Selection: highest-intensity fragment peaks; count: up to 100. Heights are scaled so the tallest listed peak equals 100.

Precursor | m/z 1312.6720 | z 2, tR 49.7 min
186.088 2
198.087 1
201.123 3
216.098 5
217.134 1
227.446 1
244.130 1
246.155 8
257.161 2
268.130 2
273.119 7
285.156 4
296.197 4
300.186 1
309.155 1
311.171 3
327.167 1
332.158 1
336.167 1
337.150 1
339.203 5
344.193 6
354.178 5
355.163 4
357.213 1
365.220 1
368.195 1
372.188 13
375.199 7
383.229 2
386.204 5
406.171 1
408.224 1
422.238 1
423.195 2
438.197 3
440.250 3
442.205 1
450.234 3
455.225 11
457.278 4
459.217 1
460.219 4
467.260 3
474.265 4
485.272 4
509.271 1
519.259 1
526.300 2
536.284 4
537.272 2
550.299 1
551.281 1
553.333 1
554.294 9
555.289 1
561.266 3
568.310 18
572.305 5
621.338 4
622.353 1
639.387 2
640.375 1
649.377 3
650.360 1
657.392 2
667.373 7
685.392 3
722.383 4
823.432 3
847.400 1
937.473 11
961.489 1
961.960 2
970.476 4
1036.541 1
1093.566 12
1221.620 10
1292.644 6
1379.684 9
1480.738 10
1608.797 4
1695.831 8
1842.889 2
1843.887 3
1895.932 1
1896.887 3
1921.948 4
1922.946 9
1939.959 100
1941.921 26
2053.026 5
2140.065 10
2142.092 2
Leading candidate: ISQGVSIPFSQTSAQGVNTTFVEAR, confident
Calculated mass: 2623.3242 Da
Mass error: +2.0 ppm
Bond coverage: 21 of 24
Neutral mass: 2623.329 Da
Fragment annotation:
ion	m/z
QG internal	186.09
SQ-H2O internal	198.09
b2	201.12
SQ internal	216.10
GVS internal	244.13
y2	246.16
SQG internal	273.12
QGV internal	285.16
b3-H2O	311.17
PFS internal	332.16
GVSI internal	357.21
b4-H2O	368.20
SQGV internal	372.19
y3	375.20
b4	386.20
a5	457.28
PFSQ internal	460.22
b5-H2O	467.26
y4	474.27
b5	485.27
b6-H2O	554.29
PFSQT internal	561.27
b6	572.31
y5	621.34
a7	657.39
b7-H2O	667.37
b7	685.39
y6	722.38
y7	823.43
y8	937.47
y18-NH3 2+	961.96
y18 2+	970.48
y9	1036.54
y10	1093.57
y11	1221.62
y12	1292.64
y13	1379.68
y14	1480.74
y15	1608.80
y16	1695.83
y17	1842.89
y17 13C	1843.89
y18-H2O	1921.95
y18-NH3	1922.95
y18	1939.96
y19	2053.03
y20	2140.07

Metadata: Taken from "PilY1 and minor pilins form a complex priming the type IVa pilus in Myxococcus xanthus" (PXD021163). The analysed material came from Myxococcus xanthus DK 1622. Sample details: strain: DK1622 derivative. The proteins had been digested by trypsin. The mass spectrometer was Q Exactive.